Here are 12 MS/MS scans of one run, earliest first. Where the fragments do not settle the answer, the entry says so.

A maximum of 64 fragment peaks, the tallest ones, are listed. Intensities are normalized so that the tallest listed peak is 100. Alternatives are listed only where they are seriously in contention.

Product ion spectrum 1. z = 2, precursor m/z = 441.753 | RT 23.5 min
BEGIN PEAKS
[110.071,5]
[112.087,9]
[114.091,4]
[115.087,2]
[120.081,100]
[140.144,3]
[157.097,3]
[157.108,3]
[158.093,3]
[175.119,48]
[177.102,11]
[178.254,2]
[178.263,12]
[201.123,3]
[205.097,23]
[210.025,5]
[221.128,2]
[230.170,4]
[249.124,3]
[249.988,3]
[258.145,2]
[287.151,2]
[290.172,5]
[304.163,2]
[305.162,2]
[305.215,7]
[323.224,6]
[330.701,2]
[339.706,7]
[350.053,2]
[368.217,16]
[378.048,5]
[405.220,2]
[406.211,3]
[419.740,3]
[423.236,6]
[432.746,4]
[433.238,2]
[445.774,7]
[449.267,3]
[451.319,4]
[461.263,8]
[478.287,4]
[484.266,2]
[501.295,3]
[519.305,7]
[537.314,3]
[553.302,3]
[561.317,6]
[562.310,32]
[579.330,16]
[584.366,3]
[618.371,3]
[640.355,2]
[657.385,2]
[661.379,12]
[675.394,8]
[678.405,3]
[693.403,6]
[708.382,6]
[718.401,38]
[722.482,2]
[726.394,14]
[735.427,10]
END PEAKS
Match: FGVTFRR
Confidence: high
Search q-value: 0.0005; Protein: Myomesin 2 (Myom2, Q14BI5)
Annotation: 120.081 imm. F | 175.119 y1 | 718.401 y6-NH3 | 562.310 y4-NH3 | 205.097 b2 | 368.217 y6^2 | 661.379 y5-NH3 | 177.102 a2 | 735.427 y6 | 112.087 imm. R-NH3 | 461.263 y3-NH3 | 339.706 y5^2 | 708.382 b6 | 290.172 y4^2 | 478.287 y3 | 432.746 prec-H2O^2 | 158.093 y1-NH3 | 201.123 int(VT) | 157.097 int(GV) | 249.124 int(TF) | 157.108 y1-H2O | 678.405 y5 | 304.163 b3 | 258.145 int(GVT) | 221.128 int(TF-CO) | 433.238 prec-NH3^2 | 330.701 y5-H2O^2

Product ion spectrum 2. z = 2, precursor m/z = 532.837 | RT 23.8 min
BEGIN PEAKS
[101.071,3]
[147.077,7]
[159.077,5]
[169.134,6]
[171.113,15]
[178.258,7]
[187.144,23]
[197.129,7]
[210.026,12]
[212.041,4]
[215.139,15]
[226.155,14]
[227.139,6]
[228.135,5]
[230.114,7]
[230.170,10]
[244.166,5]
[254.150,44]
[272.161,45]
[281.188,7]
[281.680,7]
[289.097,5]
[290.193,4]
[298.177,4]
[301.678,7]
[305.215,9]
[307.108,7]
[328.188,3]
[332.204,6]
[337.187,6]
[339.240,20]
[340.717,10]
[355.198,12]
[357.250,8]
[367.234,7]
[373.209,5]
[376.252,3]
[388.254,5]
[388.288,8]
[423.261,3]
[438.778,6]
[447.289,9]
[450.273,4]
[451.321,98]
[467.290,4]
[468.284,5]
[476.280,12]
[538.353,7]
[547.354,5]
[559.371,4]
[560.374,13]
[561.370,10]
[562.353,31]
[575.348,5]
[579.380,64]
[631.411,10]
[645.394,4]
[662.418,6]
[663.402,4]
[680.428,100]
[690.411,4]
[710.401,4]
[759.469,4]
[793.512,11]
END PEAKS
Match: LGTLTQK(tmtpro)
Confidence: very high
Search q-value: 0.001
Annotation: 680.428 y3 | 451.321 y1 | 579.380 y2 | 272.161 b3 | 254.150 b3-H2O | 562.353 y2-NH3 | 187.144 int(TL-CO) | 215.139 int(TL) | 171.113 b2 | 793.512 y4 | 561.370 y2-H2O | 305.215 tag ion | 230.114 int(TQ) | 367.234 b4-H2O | 197.129 int(TL-H2O) | 438.778 y5-H2O^2 | 662.418 y3-H2O | 159.077 int(GT) | 468.284 b5-H2O | 388.254 y4-H2O^2 | 244.166 a3 | 373.209 int(GTLT) | 663.402 y3-NH3 | 467.290 y6-H2O^2 | 101.071 imm. Q

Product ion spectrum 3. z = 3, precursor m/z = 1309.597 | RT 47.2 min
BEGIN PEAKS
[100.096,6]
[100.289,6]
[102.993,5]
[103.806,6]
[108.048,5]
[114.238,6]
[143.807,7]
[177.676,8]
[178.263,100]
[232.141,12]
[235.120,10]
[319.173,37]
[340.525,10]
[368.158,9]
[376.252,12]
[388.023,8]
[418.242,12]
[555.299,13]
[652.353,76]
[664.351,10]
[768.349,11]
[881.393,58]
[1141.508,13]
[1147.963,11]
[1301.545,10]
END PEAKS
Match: (tmtpro)-AC(cam)AC(cam)NPYGTVQQQSSC(cam)NPVTGQC(cam)QC(cam)LPHVSGR isolated at M+1
Confidence: high
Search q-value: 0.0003; Protein: Laminin subunit gamma-1 (Lamc1, P02468)
Annotation: 652.353 y6 | 881.393 b5 | 319.173 y3 | 555.299 y5 | 1141.508 b7 | 376.252 b1 | 418.242 y4 | 232.141 y2 | 235.120 int(PH)

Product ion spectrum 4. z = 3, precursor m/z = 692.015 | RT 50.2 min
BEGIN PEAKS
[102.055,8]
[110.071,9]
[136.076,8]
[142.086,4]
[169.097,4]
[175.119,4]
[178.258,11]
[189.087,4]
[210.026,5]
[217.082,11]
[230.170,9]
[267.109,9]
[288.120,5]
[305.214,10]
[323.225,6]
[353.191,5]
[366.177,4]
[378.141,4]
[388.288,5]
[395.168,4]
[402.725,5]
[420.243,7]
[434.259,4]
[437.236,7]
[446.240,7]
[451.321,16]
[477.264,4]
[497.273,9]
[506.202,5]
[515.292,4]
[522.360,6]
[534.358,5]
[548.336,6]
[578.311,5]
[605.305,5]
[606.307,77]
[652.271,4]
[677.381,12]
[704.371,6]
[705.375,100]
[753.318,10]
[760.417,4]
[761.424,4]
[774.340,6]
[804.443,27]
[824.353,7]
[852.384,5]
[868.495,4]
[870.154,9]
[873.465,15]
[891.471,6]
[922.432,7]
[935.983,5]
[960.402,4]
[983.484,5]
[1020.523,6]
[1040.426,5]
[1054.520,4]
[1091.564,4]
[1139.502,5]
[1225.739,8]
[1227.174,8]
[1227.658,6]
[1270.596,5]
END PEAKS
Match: (tmtpro)-DGEVVSEATQQ(deam)QHEVL
Confidence: very low
Could also be: (tmtpro)-DGEVVSEATQQQ(deam)HEVL, very low; (tmtpro)-DGEVVSEATQ(deam)QQHEVL, very low
Protein: Desmin (Des, P31001)
Annotation, taking the likeliest candidate: 705.375 b4 | 606.307 b3 | 804.443 b5 | 873.465 b6-H2O | 677.381 a4 | 217.082 int(SE) | 305.214 tag ion | 267.109 int(HE) | 497.273 y4 | 110.071 imm. H | 102.055 imm. E | 922.432 b14^2 | 420.243 b1 | 891.471 b6 | 1020.523 b7 | 578.311 a3 | 1270.596 y11 | 983.484 y8 | 288.120 int(SEA) | 1054.520 y9 | 189.087 int(SE-CO) | 477.264 b2 | 366.177 int(HEV) | 1091.564 b8 | 395.168 int(Q(deam)QH)

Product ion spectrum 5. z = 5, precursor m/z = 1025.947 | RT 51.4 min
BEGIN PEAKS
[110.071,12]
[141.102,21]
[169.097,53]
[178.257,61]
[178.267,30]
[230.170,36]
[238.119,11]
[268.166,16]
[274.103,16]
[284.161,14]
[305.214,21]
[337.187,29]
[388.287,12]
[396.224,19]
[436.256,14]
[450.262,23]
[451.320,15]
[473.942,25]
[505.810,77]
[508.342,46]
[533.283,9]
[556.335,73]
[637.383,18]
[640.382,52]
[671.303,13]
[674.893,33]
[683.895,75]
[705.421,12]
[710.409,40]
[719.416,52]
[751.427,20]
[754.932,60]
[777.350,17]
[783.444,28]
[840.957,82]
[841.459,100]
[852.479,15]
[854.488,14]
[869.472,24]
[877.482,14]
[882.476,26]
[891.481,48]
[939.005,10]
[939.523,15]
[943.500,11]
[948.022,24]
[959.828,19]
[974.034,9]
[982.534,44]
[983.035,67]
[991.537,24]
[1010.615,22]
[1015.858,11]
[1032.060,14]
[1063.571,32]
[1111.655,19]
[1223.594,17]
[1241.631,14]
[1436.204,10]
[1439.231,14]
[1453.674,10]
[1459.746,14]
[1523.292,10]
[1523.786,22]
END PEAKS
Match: (tmtpro)-TK(tmtpro)GDTPASAAGDTLSVPAPAVQHEDTIK(tmtpro)TEC(cam)PNTNEGK(tmtpro) isolated at M+1
Confidence: high
Could also be: (tmtpro)-TK(tmtpro)GDTPASAAGDTLSVPAPAVQ(deam)HEDTIK(tmtpro)TEC(cam)PNTNEGK(tmtpro), very low
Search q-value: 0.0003
Annotation, taking the likeliest candidate: 841.459 b12^2 M+1 | 840.957 b12^2 | 505.810 b4^2 | 683.895 b8^2 | 556.335 b5^2 | 983.035 b15-H2O^2 M+1 | 754.932 b10^2 | 169.097 int(PA) | 640.382 b7^2 | 719.416 b9^2 | 891.481 b13^2 | 508.342 y2 | 982.534 b15-H2O^2 | 710.409 b9-H2O^2 | 674.893 b8-H2O^2 | 1063.571 y7 | 337.187 int(PAPA) | 783.444 b11^2 | 882.476 b13-H2O^2 | 991.537 b15^2 | 948.022 b14^2 | 1010.615 b4 | 305.214 tag ion | 141.102 int(PA-CO) | 751.427 y4 | 396.224 int(PAVQ) | 1111.655 b5 | 637.383 y3 | 1223.594 y8 | 274.103 int(GDT) | 268.166 int(VPA) | 451.320 y1 | 852.479 y5 | 436.256 int(PAPAV) | 284.161 int(SVP) | 1032.060 b16-H2O^2 | 110.071 imm. H | 943.500 y11^2 | 533.283 int(PAVQH)

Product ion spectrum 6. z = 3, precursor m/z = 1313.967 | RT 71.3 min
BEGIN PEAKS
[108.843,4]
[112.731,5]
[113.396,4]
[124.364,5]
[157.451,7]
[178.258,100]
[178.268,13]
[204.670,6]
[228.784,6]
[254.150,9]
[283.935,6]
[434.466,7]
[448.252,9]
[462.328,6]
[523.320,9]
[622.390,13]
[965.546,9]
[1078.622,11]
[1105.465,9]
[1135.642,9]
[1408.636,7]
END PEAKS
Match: (tmtpro)-FAVTNQIGPVEVDSAPVGVNPC(cam)YDGSHTC(cam)DTTAR isolated at M+1
Confidence: low
Annotation: 622.390 b3 | 1078.622 b7 | 254.150 int(GPV) | 965.546 b6 | 448.252 y4 | 1105.465 y10 | 523.320 b2 | 1135.642 b8

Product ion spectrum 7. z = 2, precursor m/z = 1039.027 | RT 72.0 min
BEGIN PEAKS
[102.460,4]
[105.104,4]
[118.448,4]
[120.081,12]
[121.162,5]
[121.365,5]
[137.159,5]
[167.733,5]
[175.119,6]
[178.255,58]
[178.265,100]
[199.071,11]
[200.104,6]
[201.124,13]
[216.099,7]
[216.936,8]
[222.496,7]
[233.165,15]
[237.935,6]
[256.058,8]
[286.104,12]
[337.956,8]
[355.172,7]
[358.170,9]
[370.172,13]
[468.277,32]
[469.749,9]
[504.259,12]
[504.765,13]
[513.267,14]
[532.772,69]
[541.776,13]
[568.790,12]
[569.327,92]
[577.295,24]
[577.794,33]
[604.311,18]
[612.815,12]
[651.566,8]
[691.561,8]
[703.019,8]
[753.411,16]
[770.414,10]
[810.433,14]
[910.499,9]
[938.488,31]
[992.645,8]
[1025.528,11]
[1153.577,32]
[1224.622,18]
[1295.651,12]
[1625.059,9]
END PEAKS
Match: (tmtpro)-YTPSGQSGAAASESLFIS
Confidence: very high
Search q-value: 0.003; Protein: Fructose-bisphosphate aldolase A (Aldoa, P05064); Cleavage: one end was not made by the enzyme
Annotation: 569.327 b2 | 468.277 b1 | 1153.577 b9 | 938.488 b6 | 1224.622 b10 | 753.411 b4 | 810.433 b5 | 370.172 int(PSGQ) | 201.124 y2-H2O | 120.081 imm. F | 1295.651 b11 | 1025.528 b7 | 910.499 a6 | 216.099 int(SGA) | 200.104 int(GAA)

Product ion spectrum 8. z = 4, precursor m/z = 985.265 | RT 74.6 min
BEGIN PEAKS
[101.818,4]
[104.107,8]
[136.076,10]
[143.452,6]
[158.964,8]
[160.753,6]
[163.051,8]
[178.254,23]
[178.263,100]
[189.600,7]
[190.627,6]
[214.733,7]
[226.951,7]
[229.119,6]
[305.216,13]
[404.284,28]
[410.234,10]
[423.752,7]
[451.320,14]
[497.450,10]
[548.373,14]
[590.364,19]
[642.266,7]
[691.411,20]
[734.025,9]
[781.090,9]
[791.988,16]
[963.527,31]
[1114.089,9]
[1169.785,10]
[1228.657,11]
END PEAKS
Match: (tmtpro)-VWTSGQVEEYDLDADDIN(deam)SRVEMK(tmtpro)PK(tmtpro)
Confidence: high
Protein: Aquaporin-1 (Aqp1, Q02013)
Annotation: 963.527 b6 | 404.284 b1 | 691.411 b3 | 590.364 b2 | 791.988 y8^2 | 548.373 y2 | 451.320 y1 | 305.216 tag ion | 136.076 imm. Y | 1114.089 y14^2

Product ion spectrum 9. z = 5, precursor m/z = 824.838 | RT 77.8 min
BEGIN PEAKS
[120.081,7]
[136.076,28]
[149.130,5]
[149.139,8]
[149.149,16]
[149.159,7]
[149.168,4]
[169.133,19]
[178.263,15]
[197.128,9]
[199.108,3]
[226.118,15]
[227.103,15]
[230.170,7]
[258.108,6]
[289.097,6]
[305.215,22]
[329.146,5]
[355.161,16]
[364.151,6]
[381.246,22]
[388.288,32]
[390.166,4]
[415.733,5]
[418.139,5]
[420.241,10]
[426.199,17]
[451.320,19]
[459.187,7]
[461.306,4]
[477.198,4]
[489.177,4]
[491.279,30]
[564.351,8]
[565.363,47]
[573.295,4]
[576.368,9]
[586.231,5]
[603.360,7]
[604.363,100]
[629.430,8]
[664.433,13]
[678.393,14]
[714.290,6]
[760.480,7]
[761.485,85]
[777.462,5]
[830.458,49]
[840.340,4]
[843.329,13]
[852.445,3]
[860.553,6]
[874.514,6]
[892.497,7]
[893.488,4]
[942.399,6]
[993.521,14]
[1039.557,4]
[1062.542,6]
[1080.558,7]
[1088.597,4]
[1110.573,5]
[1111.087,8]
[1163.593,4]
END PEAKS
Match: (tmtpro)-DALPEYSTFDVNMK(tmtpro)PVPQEAC(cam)QEVPVNK(tmtpro) isolated at M+2
Confidence: high
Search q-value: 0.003; Protein: Large ribosomal subunit protein bL19m (Mrpl19, Q9D338)
Annotation: 604.363 b3 | 761.485 y4 | 830.458 b5 | 565.363 y2 | 491.279 b2 | 136.076 imm. Y | 305.215 tag ion | 381.246 y4^2 | 169.133 int(PV-CO) | 451.320 y1 | 426.199 int(PQEA) | 355.161 int(PQE) | 226.118 int(PQ) | 227.103 int(PE) | 678.393 int(NMK(tmtpro)) | 993.521 b6 | 664.433 y3 | 420.241 b1 | 576.368 a3 | 197.128 int(PV) | 564.351 int(MK(tmtpro)) | 629.430 int(K(tmtpro)PV) | 120.081 imm. F | 892.497 y18^3 | 1080.558 b7 | 258.108 int(QE) | 364.151 int(TFD) | 714.290 int(PQEAC(cam)Q) | 289.097 int(C(cam)Q) | 860.553 y5 | 1062.542 b7-H2O | 777.462 int(VNMK(tmtpro)) | 329.146 int(DVN) | 418.139 int(C(cam)QE) | 1110.573 b14^2 | 586.231 int(PQEAC(cam)) | 390.166 int(PEY) | 1163.593 b8-H2O | 477.198 int(PEYS) | 489.177 int(QEAC(cam)) | 199.108 int(PE-CO)

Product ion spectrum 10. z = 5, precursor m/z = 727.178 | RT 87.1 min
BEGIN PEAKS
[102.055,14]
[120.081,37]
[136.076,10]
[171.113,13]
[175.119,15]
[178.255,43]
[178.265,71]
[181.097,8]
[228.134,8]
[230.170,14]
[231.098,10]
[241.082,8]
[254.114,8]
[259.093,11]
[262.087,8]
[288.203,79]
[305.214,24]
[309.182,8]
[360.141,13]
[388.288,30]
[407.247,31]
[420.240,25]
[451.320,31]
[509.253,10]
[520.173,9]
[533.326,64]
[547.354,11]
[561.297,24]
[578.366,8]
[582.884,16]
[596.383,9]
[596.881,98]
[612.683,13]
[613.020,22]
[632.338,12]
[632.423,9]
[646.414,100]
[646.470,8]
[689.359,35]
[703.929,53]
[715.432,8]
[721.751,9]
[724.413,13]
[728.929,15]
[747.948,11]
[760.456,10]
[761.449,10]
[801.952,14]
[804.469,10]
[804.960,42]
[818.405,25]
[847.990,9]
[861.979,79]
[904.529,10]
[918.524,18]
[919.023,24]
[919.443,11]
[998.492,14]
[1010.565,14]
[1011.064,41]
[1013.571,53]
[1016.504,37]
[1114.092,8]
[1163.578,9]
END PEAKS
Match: (tmtpro)-DLLNK(tmtpro)VDSDNLC(cam)TEEIFPTEGAGTDLR isolated at M+1
Confidence: very high
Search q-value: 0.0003; Protein: NADH-ubiquinone oxidoreductase 75 kDa subunit, mitochondrial (Ndufs1, Q91VD9)
Annotation: 646.414 b3 | 596.881 b5^2 | 288.203 y2 | 861.979 b10^2 | 533.326 b2 | 703.929 b7^2 | 804.960 b9^2 | 120.081 imm. F | 1016.504 y10 | 689.359 y7 | 420.240 b1 | 818.405 y8 | 561.297 y5 | 305.214 tag ion | 919.023 b11^2 M+1 | 918.524 b11^2 | 175.119 y1 | 102.055 imm. E | 998.492 y10-H2O | 360.141 int(TEE) | 632.338 y6 | 259.093 int(EE) | 547.354 int(NK(tmtpro)) | 919.443 y9 | 760.456 b4 | 231.098 int(TE) | 761.449 int(NK(tmtpro)VD) | 520.173 int(C(cam)TEE) | 1163.578 y11 | 228.134 int(LN) | 262.087 int(C(cam)T) | 241.082 int(EE-H2O)

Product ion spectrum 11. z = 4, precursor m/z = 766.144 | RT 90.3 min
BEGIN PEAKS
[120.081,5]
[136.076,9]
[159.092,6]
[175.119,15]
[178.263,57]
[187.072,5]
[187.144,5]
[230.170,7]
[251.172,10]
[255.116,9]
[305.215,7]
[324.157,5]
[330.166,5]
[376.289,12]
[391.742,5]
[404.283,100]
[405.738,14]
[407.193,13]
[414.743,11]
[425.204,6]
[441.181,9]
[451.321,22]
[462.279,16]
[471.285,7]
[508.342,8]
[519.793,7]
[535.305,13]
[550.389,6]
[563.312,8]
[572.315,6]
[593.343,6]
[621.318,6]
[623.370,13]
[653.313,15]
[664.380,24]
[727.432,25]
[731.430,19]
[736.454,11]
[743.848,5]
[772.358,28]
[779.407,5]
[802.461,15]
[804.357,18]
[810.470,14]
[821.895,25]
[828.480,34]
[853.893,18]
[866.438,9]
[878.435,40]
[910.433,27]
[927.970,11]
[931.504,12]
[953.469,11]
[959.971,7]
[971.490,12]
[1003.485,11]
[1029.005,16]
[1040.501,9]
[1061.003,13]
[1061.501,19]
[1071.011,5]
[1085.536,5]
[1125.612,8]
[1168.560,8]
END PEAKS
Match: no reliable match

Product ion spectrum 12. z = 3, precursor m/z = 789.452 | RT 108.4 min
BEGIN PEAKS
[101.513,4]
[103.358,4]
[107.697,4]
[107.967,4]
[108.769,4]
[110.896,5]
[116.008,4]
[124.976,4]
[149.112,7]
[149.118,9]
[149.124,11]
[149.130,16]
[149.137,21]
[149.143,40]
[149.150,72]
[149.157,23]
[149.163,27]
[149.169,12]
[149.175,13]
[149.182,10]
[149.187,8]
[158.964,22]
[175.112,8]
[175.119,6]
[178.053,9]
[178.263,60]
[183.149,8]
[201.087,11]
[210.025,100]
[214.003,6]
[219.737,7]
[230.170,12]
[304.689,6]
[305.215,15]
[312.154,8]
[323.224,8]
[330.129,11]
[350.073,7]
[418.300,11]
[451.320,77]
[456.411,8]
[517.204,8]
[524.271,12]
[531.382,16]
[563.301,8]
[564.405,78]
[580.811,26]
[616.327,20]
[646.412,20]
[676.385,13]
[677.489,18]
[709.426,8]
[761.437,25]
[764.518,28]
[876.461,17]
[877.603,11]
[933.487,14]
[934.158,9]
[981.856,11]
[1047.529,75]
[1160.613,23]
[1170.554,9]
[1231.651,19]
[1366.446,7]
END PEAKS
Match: (tmtpro)-LLDDN(deam)GNIAEELSILK(tmtpro)
Confidence: very high
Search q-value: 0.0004; Protein: Selenoprotein F (Selenof, Q9ERR7)
Annotation: 564.405 y2 | 451.320 y1 | 1047.529 b7 | 764.518 y4 | 761.437 b4 | 1160.613 b8 | 646.412 b3 | 1231.651 b9 | 677.489 y3 | 876.461 b5 | 531.382 b2 | 305.215 tag ion | 933.487 b6 | 330.129 int(AEE) | 418.300 b1 | 877.603 y5

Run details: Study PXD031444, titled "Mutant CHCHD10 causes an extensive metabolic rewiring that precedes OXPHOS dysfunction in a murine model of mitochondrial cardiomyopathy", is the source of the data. Taxon: Mus musculus. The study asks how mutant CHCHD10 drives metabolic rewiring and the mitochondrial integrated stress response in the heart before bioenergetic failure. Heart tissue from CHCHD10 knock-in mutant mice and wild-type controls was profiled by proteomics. Conditions of this sample: material: heart. Proteolysis was carried out with trypsin. Measured on Orbitrap Fusion Lumos (HCD).